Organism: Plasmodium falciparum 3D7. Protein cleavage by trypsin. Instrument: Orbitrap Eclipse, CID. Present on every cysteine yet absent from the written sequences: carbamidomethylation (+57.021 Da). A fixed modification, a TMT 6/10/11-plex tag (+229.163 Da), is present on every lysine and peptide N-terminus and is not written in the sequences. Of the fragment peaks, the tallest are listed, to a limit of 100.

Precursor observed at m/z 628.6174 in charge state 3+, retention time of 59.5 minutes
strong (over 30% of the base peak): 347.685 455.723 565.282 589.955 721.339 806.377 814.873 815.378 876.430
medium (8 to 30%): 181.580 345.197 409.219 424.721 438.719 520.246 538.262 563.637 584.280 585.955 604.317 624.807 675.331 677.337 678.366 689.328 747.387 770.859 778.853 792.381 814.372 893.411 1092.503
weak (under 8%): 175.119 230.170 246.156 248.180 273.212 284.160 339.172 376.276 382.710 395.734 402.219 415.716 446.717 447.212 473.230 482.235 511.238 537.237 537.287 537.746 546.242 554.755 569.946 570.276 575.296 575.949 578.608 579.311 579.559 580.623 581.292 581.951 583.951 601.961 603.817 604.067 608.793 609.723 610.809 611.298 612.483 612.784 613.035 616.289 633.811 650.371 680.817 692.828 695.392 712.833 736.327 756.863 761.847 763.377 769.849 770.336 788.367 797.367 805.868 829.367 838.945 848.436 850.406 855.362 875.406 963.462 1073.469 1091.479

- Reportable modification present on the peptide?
  Yes. Modification(s): phosphorylation on S5.

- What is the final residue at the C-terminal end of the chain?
  The residue is arginine (R).

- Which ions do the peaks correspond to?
  y1 at 175.119 | y2 at 246.156 | y3 at 409.219 | y4 at 538.262 | y5++ at 347.685 | y7++ at 455.723 | y8++ at 520.246 | b1 at 345.197 | b2 at 402.219 | b3 at 565.282 | b4 at 678.366 | b12++ at 855.362 | y5-NH3 at 677.337 | y5-NH3++ at 339.172 | y6-NH3 at 806.377 | y7-NH3 at 893.411 | y7-H2O++ at 446.717 | y7-NH3++ at 447.212 | y8-H2O++ at 511.238 | y9-H3PO4++ at 554.755 | y10-H3PO4++ at 611.298 | y11-H3PO4++ at 692.828 | y12-H3PO4++ at 721.339 | b5-H3PO4 at 747.387 | b6-H3PO4 at 876.430 | b7-H3PO4 at 963.462 | b8-H3PO4 at 1092.503 | b9-H3PO4++ at 624.807 | b10-H3PO4++ at 689.328 | b11-H3PO4++ at 770.859 | a3 at 537.287 | a4 at 650.371 | tag ion at 230.170

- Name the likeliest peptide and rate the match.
  #1 DGYLS(+79.97)ESEREYAR | 98%

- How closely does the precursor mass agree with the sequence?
  Calculation gives m/z 628.6173, hence an error of +0.1 ppm.

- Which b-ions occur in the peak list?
  b1, b2, b3, b4 and b12.

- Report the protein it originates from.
  Rhoptry neck protein 2 (PF3D7_1452000, Q8IKV6), residues 823 to 835.